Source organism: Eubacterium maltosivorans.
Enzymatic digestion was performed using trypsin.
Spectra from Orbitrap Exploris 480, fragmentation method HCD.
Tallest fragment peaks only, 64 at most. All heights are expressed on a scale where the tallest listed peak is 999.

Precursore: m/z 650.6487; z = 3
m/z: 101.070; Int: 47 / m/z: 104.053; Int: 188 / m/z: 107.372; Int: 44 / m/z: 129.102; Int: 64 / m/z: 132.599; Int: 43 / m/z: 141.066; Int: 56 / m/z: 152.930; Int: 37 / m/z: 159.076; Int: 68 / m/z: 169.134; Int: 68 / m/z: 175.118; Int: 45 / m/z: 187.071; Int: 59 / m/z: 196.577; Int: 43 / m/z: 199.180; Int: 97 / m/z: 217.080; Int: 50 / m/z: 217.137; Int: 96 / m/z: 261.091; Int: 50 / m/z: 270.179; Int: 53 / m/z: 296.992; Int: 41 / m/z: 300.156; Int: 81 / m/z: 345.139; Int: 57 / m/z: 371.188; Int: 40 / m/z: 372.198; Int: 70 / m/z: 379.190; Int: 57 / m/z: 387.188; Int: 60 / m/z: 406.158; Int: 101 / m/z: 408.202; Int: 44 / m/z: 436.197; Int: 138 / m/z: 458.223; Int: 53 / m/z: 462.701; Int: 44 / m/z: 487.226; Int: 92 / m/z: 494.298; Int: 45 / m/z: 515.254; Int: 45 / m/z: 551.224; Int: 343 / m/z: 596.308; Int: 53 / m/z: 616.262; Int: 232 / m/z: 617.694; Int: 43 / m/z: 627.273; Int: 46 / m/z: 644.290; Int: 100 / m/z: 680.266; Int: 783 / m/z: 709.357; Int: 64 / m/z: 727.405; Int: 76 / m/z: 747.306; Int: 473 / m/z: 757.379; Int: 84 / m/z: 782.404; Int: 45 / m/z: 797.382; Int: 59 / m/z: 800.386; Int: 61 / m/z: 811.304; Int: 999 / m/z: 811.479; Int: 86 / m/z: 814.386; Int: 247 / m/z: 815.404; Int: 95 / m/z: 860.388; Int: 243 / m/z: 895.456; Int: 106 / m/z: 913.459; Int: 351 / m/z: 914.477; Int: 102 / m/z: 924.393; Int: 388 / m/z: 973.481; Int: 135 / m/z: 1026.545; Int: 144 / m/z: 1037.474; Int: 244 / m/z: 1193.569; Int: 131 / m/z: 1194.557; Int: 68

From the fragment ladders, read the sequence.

Precursor m/z 650.6487 at 3+ works out to 1948.924 Da neutral mass.

The y ladder begins at 19.018 (water plus a proton) and is read from the C-terminus:
y1 175.118: +156.100 = R
y3 436.197: +261.079 = a gap (could be M(+15.99) + N, in either order)
y4 551.224: +115.027 = D
y5 680.266: +129.042 = E
y6 811.304: +131.038 = M
y7 924.393: +113.089 = L/I
y8 1037.474: +113.081 = L/I
y? 1193.569: +156.095 = a gap (could be R, or G + V, in either order)
What remains between the final y ion and the whole peptide (MH+)? 756.36 = a gap of unknown composition

b ladder from the N-terminus, baseline proton = 1.007:
b? 187.071: +186.064 = a gap (could be W, or A + D, or E + G, in either order)
b? 300.156: +113.085 = L/I
b? 387.188: +87.032 = S
b? 644.290: +257.102 = a gap (could be A + W, or E + Q, in either order)
b? 757.379: +113.089 = L/I
b? 814.386: +57.007 = G
b? 913.459: +99.073 = V
b? 1026.545: +113.086 = L/I

Together the steps give [186.064]LS[257.102]LGVLLMED[261.079]R, with each open stretch written as its mass. L stands for leucine or isoleucine, which have the same mass.

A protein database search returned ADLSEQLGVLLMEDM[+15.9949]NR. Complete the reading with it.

186.064 = AD (calculated 186.064)
257.102 = EQ (calculated 257.101)
261.079 = M[+15.9949]N (calculated 261.078)
Total: 1948.923 Da calculated, 1948.924 Da from the precursor.

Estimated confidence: 99%
Peak identities: y1 +R = 175.118, y3 +M[+15.9949]N = 436.197, y4 +D = 551.224, y5 +E = 680.266, y6 +M = 811.304, y6^2 = 406.158, y7 +L = 924.393, y7^2 = 462.701, y8 +L = 1037.474, y10 +GV = 1193.569, b2 +AD = 187.071, b3 +L = 300.156, b4 +S = 387.188, b6 +EQ = 644.290, b7 +L = 757.379, b8 +G = 814.386, b9 +V = 913.459, b10 +L = 1026.545, y3-64 = 372.198, y4-64 = 487.226, y6-64 = 747.306, y7-64 = 860.388, y8-64 = 973.481, b6-17 = 627.273, b9-18 = 895.456, a2 = 159.076, SE internal = 217.080, ME internal = 261.091, LGV internal = 270.179, SEQ internal = 345.139, LSEQ internal = 458.223, Q immonium = 101.070, M immonium = 104.053